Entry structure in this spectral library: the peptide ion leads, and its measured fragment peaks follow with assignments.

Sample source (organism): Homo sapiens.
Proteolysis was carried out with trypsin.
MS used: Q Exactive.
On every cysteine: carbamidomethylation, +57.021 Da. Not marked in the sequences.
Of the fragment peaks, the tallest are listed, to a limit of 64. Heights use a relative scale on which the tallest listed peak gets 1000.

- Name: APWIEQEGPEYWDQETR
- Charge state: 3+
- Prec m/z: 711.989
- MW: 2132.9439
147.113=52
159.092=400 (imm(W))
173.128=105
175.119=81 (y1)
199.108=66 (internal PE-CO)
201.123=48
227.102=195 (internal PE)
249.159=49
251.103=69
276.166=123 (y2)
322.154=68 (internal YW-CO)
350.150=54 (internal YW)
355.176=107 (b3)
390.170=49
405.209=81 (y3)
454.232=61
468.256=195 (b4)
516.241=69 (y4-NH3)
526.265=68 (internal PWIE)
533.268=445 (y4)
568.321=58
597.305=126 (b5)
612.276=46 (y9++)
614.347=59
648.294=881 (y5)
654.320=75 (internal PWIEQ)
697.366=66 (a6)
698.328=56
701.886=47
715.337=120
725.362=159 (b6)
737.403=74
783.362=64 (internal PWIEQE)
816.358=74 (y6-H2O)
817.347=102 (y6-NH3)
834.374=1000 (y6)
852.481=66
853.454=45
854.396=164 (b7)
884.399=58
890.427=44
894.415=83
901.417=170
911.423=297 (b8)
968.480=417
997.434=553 (y7)
1007.472=59
1029.581=74
1065.490=47
1067.546=190
1108.465=62 (y8-H2O)
1109.483=53
1119.513=56 (b10-H2O)
1126.474=84 (y8)
1127.616=59
1137.522=373 (b10)
1140.579=54
1230.607=50
1300.597=48 (b11)
1301.585=50
1534.801=54
1551.804=44
1841.906=46
2116.076=143
P(correct): 0.99